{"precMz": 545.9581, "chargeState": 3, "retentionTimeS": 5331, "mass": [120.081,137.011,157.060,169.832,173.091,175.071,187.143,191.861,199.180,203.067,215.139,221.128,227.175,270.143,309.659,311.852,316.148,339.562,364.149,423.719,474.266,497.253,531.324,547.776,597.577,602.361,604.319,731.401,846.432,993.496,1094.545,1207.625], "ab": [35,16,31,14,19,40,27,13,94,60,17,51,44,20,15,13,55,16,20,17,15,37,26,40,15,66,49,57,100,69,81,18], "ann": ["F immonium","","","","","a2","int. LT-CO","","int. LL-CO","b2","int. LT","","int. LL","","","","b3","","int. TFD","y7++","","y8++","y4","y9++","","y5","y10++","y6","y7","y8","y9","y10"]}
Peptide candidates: {"SDLLLTFDEAEVRK": 0.99}
Formula: C72H118N18O25; Intensity explained: 80%; Backbone bonds with an ion: 9 of 13; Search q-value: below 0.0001; Organism: Homo sapiens; Precursor neutral mass: 1634.852 Da; Specificity: one end was not made by the enzyme; Stretches of unproven order: S1-D2, E11-K14

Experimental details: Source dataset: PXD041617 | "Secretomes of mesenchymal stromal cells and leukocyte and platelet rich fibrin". Material from Homo sapiens was analysed. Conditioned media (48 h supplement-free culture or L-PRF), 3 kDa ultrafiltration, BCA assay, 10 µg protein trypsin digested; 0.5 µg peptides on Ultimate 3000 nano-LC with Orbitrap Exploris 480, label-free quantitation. Experimental condition: material: L-PRF conditioned medium; extract: conditioned medium, 3 kDa ultrafiltration. Proteolytic enzyme: trypsin. The fragmentation method was HCD.